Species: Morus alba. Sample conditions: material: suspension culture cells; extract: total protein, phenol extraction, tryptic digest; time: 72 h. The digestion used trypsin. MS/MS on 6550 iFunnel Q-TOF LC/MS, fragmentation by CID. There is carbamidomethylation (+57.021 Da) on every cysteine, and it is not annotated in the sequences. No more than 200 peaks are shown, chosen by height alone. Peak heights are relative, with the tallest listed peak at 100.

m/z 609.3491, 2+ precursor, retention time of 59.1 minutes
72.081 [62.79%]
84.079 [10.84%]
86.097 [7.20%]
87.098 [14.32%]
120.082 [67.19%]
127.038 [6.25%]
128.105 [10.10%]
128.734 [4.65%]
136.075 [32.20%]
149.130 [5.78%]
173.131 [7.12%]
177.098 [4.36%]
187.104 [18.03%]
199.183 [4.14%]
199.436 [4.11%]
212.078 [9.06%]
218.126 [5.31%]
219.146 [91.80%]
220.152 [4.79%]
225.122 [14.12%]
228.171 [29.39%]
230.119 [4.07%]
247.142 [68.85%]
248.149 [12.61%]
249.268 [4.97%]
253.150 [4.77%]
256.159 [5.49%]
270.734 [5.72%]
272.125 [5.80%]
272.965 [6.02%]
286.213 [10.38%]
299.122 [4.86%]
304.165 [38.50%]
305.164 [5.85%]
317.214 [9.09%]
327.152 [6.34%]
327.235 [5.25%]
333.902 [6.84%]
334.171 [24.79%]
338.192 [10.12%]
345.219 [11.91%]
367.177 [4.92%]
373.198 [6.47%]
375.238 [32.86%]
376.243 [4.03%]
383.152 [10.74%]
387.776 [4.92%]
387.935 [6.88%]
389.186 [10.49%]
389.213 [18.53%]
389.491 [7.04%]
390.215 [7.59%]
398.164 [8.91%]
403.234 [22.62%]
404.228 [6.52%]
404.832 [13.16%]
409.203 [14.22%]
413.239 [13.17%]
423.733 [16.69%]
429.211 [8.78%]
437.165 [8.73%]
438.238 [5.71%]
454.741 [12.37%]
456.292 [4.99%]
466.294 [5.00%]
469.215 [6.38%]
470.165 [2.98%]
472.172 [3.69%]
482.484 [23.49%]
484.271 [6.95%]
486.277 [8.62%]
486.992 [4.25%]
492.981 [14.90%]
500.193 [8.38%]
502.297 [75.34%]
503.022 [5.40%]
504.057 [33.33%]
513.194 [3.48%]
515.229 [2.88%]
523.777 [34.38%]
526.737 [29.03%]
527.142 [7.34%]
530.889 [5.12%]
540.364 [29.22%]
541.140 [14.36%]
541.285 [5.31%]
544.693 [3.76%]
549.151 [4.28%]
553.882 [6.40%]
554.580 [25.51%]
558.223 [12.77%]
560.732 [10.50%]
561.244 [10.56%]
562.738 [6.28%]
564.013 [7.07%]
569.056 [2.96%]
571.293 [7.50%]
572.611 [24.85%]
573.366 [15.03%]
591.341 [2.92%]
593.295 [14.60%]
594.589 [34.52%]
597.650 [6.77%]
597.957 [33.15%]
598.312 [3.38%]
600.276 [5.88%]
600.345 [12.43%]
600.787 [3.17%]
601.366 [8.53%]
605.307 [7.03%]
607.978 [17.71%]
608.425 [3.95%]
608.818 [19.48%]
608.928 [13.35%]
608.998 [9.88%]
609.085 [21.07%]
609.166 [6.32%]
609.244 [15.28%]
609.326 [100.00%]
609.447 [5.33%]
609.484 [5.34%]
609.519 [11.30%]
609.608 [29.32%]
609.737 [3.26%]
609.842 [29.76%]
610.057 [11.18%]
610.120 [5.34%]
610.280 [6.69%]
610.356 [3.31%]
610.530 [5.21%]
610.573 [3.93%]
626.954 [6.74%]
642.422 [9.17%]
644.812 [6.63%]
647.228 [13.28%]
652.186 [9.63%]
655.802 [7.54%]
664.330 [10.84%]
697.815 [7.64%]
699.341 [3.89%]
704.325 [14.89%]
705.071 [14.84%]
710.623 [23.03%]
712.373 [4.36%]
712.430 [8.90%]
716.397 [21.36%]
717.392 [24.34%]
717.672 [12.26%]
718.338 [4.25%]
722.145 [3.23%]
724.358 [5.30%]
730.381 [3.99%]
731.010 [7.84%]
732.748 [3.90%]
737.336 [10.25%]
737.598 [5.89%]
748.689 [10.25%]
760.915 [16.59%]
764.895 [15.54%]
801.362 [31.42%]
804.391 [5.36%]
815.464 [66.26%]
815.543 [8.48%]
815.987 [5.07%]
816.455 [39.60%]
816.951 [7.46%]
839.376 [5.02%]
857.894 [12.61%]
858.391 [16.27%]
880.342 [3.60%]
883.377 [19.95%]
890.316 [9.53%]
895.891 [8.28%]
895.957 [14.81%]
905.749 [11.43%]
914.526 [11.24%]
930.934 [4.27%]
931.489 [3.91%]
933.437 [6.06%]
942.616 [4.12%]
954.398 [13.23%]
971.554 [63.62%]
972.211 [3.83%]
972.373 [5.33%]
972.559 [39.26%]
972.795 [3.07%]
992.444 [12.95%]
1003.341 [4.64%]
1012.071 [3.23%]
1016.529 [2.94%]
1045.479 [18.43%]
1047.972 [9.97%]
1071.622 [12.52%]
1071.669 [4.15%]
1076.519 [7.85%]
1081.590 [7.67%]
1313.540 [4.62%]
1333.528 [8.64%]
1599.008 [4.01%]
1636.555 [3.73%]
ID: FVGVVDVINQK, 99%
Mods: none
Formula: C56H92N14O16
Explained intensity: 28%
Bond coverage: 7 of 10
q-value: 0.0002
Order not fixed by the main ion series: F1-V2, N9-K11
Assigned peaks: y3 +NQK (389.213), y5 +VI (601.366), y7 +VD (815.464), y8 +V (914.526), y9 +G (971.554), y9++ (486.277), b2 +FV (247.142), b3 +G (304.165), b4 +V (403.234), b5 +V (502.297), b7 +DV (716.397), a2 (219.146), a4 (375.238), p-H2O++ (600.345), int(VVDV) (413.239), V immonium (72.081), K-NH3 immonium (84.079), L/I immonium (86.097), F immonium (120.082), a2 iso1 (220.152), a4 iso1 (376.243), y3 iso1 (390.215), y9 iso1 (972.559)